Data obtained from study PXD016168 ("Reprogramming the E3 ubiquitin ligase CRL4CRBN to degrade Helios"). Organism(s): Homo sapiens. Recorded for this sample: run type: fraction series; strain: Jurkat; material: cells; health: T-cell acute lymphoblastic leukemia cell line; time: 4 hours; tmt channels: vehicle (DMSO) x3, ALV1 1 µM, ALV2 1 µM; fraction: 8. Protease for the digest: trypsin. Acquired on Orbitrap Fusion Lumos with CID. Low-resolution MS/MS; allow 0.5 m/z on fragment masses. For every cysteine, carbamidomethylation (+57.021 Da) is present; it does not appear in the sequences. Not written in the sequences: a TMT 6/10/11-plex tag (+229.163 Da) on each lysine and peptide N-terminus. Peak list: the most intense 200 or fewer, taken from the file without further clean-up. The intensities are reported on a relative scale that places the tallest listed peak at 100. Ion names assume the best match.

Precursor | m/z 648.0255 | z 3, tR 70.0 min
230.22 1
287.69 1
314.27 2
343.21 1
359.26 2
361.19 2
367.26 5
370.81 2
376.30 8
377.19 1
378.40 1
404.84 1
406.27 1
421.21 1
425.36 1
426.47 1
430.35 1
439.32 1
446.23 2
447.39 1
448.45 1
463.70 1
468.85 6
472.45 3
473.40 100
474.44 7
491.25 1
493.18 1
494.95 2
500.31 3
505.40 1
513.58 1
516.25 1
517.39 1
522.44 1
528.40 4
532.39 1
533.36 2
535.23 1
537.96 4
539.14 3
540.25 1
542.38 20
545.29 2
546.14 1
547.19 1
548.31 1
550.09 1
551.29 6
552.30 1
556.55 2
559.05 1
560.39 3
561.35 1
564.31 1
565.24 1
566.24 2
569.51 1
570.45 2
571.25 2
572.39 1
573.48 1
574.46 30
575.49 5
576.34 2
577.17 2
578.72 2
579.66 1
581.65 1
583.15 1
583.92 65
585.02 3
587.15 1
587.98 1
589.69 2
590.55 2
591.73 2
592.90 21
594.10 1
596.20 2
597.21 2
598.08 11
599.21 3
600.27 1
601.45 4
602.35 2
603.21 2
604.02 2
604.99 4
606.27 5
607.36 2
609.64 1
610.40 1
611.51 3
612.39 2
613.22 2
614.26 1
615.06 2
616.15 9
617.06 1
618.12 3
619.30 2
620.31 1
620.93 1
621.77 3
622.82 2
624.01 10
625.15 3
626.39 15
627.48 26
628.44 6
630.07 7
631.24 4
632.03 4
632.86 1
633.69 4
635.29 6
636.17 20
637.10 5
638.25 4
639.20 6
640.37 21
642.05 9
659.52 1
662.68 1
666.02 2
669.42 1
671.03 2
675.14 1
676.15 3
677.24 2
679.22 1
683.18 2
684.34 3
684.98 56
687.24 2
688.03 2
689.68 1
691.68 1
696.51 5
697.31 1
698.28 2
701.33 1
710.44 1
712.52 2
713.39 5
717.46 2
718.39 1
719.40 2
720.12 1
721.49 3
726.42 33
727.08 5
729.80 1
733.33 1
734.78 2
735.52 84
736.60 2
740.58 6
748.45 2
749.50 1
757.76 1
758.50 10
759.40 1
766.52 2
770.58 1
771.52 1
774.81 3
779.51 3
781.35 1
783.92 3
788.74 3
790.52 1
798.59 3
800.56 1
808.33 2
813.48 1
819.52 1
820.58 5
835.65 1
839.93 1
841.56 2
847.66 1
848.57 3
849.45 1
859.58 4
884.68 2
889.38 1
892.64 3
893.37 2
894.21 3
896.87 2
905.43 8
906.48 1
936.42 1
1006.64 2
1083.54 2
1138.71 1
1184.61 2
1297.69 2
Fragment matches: 376.30 y1, 473.40 y2, 574.46 y3, 758.50 y5, 859.58 y6, 696.51 y10²⁺, 367.26 b1, 551.29 b3, 468.85 b6²⁺, 542.38 b7²⁺, 592.90 b8²⁺, 1297.69 b9, 684.98 b10²⁺, 735.52 b11²⁺, 783.92 b12²⁺, 627.48 y4-H2O, 583.92 b8-H2O²⁺, 640.37 b9-H2O²⁺, 726.42 b11-H2O²⁺, 642.05 precursor-H2O³⁺, 377.19 y1+i, 474.44 y2+i, 552.30 b3+i, 575.49 y3+i, 759.40 y5+i
Potential peptides:
* HPSPCQFTIATPK, 99%
Theoretical neutral mass: 1941.0548 Da; Error: -0.1 ppm; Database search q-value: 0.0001; Protein: Histone-lysine N-methyltransferase 2D (KMT2D, O14686); Taxon: Homo sapiens